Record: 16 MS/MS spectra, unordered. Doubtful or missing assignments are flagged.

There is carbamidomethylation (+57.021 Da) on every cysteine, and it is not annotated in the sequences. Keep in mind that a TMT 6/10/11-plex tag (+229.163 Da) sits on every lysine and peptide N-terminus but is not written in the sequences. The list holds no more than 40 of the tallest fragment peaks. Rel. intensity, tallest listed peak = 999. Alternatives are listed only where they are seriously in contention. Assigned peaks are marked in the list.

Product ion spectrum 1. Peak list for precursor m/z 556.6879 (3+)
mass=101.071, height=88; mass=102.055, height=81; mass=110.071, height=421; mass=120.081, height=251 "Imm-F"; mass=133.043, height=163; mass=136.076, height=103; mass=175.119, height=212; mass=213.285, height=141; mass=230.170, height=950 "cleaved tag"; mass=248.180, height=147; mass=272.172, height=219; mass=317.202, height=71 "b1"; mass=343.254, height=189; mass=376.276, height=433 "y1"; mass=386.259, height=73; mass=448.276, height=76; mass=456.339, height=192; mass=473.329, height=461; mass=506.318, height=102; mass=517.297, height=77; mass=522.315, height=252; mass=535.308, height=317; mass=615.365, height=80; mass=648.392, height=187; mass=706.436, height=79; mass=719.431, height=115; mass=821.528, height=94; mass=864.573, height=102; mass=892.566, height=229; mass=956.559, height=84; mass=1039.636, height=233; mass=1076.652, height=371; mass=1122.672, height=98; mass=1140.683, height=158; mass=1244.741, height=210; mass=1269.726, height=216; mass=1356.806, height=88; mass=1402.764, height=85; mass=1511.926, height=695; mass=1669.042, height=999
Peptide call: SMLNFLKK
Certainty: 90%
Modifications: only the fixed ones
Theoretical neutral mass: 1667.0413 Da
Error: +0.4 ppm
Explained intensity: 19%
Protein's organism: Homo sapiens

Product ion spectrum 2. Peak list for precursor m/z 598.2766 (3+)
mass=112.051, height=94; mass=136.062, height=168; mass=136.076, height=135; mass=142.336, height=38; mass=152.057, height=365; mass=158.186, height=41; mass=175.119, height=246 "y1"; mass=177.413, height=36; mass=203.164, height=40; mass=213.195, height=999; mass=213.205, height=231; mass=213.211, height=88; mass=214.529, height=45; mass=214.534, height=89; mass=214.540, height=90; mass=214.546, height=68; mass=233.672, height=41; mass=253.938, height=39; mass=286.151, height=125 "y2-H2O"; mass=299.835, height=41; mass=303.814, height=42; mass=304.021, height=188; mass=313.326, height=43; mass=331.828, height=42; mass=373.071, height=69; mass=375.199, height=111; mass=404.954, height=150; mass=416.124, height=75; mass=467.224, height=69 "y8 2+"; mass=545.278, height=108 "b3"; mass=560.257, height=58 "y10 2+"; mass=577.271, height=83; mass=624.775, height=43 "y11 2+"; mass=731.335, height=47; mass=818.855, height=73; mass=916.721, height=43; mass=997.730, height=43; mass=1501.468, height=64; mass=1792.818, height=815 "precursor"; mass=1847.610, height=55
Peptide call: AEDEGEGGREETER
Certainty: 90%
Modifications: only the fixed ones
Theoretical neutral mass: 1791.8074 Da
Error: +0.3 ppm
Explained intensity: 28%
Protein's organism: Homo sapiens

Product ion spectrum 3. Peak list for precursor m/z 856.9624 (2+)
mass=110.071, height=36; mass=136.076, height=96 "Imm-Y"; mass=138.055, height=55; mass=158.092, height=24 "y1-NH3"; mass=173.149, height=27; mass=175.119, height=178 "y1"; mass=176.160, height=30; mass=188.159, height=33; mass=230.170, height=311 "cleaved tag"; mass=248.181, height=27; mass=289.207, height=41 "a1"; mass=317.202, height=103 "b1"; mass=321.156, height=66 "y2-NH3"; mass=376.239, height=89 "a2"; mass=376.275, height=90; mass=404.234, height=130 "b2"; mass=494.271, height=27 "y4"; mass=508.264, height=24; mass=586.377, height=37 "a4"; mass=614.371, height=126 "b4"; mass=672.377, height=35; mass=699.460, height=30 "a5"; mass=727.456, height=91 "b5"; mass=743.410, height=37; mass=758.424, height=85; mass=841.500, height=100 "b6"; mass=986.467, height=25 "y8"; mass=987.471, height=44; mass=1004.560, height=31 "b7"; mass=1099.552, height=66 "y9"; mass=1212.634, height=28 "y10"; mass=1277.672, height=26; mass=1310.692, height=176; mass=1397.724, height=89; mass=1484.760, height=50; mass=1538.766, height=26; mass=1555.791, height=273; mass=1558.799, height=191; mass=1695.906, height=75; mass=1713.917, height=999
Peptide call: SSPLLNYNTGVYR
Certainty: 99%
Modifications: only the fixed ones
Theoretical neutral mass: 1711.9096 Da
Error: +0.4 ppm
Explained intensity: 40%
Protein's organism: Homo sapiens

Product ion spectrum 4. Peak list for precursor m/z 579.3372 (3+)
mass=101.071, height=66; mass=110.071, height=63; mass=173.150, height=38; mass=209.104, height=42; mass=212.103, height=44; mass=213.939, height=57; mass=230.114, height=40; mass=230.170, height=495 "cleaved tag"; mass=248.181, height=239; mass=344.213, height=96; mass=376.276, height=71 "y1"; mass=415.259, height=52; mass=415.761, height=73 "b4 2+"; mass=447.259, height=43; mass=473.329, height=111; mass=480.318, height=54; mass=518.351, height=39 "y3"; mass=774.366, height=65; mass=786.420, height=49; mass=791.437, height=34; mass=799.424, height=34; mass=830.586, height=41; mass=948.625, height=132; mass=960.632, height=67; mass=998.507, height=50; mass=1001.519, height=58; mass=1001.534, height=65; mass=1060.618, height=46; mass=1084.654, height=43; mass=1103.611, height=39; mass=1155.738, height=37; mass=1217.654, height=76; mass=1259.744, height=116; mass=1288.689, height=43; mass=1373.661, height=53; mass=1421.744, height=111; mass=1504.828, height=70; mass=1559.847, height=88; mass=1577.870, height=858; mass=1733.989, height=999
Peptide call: GAKDCVEAAK
Certainty: 90%
Modifications: only the fixed ones
Theoretical neutral mass: 1734.9907 Da
Error: -0.5 ppm
Explained intensity: 14%
Protein's organism: Homo sapiens

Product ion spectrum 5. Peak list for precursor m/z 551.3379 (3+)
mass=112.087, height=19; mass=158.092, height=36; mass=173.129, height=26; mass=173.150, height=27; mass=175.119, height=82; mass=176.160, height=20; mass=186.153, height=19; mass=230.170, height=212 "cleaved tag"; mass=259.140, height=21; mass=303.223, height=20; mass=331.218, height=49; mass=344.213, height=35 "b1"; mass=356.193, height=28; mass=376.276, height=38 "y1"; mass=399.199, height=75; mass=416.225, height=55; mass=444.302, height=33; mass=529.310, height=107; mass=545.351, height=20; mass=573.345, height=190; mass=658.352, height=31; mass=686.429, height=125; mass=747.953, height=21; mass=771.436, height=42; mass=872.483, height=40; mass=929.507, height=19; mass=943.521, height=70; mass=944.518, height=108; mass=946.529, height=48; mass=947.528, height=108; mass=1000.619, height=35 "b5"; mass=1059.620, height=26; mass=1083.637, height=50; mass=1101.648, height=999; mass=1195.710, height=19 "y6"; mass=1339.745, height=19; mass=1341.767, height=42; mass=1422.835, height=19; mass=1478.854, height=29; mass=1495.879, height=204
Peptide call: NIAKDEFK
Certainty: 90%
Modifications: only the fixed ones
Theoretical neutral mass: 1650.9913 Da
Error: +0.3 ppm
Explained intensity: 11%
Protein's organism: Homo sapiens

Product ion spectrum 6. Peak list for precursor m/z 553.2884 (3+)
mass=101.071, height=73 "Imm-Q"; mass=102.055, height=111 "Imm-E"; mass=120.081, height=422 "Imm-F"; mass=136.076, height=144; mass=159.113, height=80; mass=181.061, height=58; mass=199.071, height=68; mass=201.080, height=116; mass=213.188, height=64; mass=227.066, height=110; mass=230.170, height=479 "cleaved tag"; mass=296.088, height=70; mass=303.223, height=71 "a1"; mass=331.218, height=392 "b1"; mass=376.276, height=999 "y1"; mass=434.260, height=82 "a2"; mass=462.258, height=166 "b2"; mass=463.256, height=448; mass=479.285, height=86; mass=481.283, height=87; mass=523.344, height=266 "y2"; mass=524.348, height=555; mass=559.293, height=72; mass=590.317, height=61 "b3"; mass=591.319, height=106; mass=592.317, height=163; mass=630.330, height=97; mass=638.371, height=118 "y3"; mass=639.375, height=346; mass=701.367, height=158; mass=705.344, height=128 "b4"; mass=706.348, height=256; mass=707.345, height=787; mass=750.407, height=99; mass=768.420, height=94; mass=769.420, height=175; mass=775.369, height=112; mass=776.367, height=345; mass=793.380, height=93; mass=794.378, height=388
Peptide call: TMQDSVEDFK
Certainty: 99%
Modifications: only the fixed ones
Theoretical neutral mass: 1656.8435 Da
Error: -0.1 ppm
Explained intensity: 39%
Protein's organism: Homo sapiens

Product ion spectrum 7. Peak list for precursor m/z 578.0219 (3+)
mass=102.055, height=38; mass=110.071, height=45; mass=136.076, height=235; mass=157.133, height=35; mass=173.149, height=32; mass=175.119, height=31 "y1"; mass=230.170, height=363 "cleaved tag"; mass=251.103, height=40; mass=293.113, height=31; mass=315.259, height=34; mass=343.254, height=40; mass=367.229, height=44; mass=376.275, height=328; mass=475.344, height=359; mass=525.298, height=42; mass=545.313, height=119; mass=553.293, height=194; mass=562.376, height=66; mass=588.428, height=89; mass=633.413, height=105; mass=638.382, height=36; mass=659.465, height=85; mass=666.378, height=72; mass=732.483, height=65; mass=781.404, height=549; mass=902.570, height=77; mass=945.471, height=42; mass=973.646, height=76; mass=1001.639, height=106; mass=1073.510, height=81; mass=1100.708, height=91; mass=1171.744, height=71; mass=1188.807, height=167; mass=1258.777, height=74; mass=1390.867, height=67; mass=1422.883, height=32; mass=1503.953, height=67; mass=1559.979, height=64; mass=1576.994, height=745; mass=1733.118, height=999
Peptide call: ALDKPVTVQFR
Certainty: 60%
Next best: LAPGFDAELIVK with an M+1 precursor [10%]

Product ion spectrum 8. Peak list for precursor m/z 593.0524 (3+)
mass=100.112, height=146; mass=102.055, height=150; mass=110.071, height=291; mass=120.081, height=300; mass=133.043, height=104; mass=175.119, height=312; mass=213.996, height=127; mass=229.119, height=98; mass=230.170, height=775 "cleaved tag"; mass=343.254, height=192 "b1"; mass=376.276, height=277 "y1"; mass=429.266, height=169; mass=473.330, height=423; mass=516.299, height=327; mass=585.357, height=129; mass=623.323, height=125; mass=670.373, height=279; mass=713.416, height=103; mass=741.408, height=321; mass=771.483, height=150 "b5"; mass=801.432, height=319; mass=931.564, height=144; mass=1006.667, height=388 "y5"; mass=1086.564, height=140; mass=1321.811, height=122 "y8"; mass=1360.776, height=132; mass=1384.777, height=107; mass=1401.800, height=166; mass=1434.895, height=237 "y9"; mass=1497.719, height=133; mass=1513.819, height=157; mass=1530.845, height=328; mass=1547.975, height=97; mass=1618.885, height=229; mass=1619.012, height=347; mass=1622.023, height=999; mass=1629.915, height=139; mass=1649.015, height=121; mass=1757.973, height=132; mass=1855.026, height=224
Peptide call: IITVDKTATK
Certainty: 90%
Modifications: only the fixed ones
Theoretical neutral mass: 1776.1329 Da
Error: +1.4 ppm
Explained intensity: 23%
Protein's organism: Homo sapiens

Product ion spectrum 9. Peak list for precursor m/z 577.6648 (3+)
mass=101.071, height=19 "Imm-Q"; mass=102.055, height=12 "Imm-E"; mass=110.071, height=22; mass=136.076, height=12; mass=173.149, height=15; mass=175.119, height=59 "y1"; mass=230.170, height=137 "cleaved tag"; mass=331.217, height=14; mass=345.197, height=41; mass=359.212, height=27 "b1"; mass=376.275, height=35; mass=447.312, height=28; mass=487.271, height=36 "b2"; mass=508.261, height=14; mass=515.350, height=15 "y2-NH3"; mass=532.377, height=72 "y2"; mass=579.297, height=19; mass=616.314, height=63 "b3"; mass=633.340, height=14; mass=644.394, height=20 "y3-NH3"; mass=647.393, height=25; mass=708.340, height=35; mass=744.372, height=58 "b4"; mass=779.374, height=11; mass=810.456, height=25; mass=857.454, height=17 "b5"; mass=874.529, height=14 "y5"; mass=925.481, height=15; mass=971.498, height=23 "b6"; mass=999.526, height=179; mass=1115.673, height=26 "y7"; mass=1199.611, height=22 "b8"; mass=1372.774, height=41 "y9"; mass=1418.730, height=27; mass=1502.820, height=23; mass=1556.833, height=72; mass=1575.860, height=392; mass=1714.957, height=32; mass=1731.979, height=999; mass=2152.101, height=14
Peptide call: EQEQLNVEKR
Certainty: 99%
Modifications: only the fixed ones
Theoretical neutral mass: 1729.9728 Da
Error: -0.2 ppm
Explained intensity: 24%
Protein's organism: Homo sapiens

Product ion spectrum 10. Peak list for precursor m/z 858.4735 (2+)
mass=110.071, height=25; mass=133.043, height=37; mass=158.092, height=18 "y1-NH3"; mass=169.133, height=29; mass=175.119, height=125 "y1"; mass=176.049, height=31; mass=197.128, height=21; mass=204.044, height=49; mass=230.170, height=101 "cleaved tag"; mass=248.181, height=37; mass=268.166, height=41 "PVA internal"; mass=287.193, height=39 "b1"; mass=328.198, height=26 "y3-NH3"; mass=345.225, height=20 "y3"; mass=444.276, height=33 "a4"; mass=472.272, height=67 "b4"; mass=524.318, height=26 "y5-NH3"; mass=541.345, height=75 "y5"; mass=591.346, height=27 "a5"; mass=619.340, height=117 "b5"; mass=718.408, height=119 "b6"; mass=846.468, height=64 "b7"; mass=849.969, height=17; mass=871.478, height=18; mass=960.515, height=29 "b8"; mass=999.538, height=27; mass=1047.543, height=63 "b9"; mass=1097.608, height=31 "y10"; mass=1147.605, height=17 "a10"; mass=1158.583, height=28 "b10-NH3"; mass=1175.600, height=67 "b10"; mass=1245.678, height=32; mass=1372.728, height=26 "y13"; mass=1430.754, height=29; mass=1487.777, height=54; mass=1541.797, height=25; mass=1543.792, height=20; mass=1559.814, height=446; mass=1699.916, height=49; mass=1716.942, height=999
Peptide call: GGGAFVQNSQPVAVR
Certainty: 99%
Modifications: only the fixed ones
Theoretical neutral mass: 1714.9318 Da
Error: +0.4 ppm
Explained intensity: 37%
Protein's organism: Homo sapiens

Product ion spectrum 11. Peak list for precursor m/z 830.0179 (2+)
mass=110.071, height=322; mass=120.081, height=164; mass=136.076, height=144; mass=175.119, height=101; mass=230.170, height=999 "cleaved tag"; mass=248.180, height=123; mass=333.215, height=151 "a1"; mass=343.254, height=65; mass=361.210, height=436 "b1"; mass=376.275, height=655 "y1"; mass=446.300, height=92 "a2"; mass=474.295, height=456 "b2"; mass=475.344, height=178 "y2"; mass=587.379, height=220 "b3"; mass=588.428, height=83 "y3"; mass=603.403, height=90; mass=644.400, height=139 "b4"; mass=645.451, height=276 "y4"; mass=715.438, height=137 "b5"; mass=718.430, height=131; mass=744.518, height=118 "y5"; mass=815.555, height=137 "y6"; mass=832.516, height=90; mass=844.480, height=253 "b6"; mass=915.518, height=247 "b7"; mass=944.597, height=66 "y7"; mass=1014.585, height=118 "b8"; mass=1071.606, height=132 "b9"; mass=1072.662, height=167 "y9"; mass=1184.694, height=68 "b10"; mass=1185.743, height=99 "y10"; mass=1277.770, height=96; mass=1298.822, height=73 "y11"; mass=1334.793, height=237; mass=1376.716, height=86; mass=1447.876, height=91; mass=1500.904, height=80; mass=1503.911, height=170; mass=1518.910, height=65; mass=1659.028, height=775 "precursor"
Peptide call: MLLGAEAVGLVK
Certainty: 99%
Modifications: only the fixed ones
Theoretical neutral mass: 1658.0206 Da
Error: +0.4 ppm
Explained intensity: 75%
Protein's organism: Homo sapiens

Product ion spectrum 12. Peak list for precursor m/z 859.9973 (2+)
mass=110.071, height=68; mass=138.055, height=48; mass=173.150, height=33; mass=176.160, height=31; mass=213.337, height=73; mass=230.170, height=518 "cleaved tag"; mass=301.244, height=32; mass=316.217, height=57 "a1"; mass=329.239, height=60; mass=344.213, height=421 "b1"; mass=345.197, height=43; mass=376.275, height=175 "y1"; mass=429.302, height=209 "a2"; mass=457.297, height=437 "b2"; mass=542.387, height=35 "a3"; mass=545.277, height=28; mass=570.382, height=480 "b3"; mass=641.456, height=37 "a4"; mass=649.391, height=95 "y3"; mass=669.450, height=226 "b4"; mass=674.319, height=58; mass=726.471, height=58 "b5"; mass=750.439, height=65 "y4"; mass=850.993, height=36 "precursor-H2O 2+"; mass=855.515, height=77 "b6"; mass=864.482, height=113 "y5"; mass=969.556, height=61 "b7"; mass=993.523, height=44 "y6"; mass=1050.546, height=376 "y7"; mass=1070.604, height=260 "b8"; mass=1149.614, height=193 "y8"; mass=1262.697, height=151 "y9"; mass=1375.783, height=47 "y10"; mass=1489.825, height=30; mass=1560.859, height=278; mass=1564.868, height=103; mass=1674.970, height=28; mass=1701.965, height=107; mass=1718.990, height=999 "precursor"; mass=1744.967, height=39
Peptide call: NILVGENTLCK
Certainty: 99%
Modifications: only the fixed ones
Theoretical neutral mass: 1717.9802 Da
Error: -0.1 ppm
Explained intensity: 83%
Protein's organism: Homo sapiens

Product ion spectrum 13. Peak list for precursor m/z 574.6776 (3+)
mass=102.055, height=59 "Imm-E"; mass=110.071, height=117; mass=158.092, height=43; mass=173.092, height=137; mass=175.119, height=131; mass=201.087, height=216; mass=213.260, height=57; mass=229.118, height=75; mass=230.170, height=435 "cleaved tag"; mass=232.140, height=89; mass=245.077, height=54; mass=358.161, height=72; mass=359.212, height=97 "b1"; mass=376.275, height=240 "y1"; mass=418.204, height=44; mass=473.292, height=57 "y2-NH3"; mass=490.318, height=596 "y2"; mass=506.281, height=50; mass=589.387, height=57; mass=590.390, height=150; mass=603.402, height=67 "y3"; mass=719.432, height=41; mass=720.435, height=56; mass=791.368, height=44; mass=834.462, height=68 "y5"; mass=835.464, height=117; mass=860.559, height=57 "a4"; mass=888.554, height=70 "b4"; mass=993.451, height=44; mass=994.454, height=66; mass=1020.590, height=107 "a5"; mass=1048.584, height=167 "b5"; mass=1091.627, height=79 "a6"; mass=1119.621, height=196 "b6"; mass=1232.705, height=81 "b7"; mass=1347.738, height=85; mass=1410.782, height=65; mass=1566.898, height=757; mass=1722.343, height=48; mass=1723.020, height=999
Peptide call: EKTACAINK
Certainty: 99%
Modifications: only the fixed ones
Theoretical neutral mass: 1721.0114 Da
Error: -0.3 ppm
Explained intensity: 40%

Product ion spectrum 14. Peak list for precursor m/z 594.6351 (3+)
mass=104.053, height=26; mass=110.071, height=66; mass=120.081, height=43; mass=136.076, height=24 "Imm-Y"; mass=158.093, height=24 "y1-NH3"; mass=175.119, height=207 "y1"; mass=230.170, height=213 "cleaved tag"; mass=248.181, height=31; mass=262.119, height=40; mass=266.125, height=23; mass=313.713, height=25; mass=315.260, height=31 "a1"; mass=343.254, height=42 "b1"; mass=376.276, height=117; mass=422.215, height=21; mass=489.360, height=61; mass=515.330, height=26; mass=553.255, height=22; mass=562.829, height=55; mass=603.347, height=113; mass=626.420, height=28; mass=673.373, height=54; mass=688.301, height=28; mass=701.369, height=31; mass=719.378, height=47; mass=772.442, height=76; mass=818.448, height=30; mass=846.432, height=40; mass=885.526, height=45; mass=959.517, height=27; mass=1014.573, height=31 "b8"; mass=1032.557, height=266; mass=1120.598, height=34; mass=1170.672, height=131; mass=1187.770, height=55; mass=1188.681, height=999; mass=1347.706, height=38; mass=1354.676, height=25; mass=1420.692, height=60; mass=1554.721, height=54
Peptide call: LSSIPEASEYDWR
Certainty: 90%
Modifications: only the fixed ones
Theoretical neutral mass: 1780.8835 Da
Error: +0.0 ppm
Explained intensity: 17%
Protein's organism: Homo sapiens

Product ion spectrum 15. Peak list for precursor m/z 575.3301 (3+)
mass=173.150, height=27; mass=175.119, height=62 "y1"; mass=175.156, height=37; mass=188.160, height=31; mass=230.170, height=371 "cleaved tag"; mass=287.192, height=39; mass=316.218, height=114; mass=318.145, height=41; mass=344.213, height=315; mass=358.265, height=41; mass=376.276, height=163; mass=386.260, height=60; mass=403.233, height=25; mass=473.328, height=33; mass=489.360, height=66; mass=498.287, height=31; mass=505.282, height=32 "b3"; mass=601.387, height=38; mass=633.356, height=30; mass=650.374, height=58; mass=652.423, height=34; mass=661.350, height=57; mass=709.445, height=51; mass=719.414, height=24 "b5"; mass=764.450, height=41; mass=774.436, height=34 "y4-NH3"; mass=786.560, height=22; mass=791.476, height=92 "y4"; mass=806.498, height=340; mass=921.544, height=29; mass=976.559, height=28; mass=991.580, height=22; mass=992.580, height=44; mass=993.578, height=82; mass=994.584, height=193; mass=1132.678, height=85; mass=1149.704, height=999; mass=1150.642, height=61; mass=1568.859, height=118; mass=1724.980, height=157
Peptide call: SSTITVDQMKR
Certainty: 90%
Modifications: only the fixed ones
Theoretical neutral mass: 1722.9704 Da
Error: -1.1 ppm
Explained intensity: 15%
Protein's organism: Homo sapiens

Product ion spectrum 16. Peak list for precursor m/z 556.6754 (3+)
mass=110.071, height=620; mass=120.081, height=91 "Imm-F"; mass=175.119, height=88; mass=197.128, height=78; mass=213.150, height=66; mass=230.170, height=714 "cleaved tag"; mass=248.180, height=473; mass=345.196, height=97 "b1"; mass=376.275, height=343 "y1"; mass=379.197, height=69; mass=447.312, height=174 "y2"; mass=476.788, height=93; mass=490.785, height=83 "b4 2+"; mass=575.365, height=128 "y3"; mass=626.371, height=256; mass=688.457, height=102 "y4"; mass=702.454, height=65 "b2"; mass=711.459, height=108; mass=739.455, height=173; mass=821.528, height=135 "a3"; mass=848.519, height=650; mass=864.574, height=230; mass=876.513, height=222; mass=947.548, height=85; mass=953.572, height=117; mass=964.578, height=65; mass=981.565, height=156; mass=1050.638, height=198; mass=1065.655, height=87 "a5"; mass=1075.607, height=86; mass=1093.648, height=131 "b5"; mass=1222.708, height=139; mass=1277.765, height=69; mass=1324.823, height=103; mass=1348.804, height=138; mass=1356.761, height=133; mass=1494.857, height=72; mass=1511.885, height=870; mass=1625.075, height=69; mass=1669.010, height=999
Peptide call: DKFMLQAK
Certainty: 99%
Modifications: only the fixed ones
Theoretical neutral mass: 1667.0049 Da
Error: -0.3 ppm
Explained intensity: 25%
Protein's organism: Homo sapiens

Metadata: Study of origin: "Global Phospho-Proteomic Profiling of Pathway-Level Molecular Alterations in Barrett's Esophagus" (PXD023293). Sample: Homo sapiens. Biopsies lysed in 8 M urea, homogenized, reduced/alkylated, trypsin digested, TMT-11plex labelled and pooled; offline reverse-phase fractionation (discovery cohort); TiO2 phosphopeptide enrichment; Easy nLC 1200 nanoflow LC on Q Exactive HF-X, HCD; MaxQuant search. Proteins were digested with trypsin. Acquisition instrument: Q Exactive HF-X. The software merged each recognised isotope cluster into one peak at charge 1.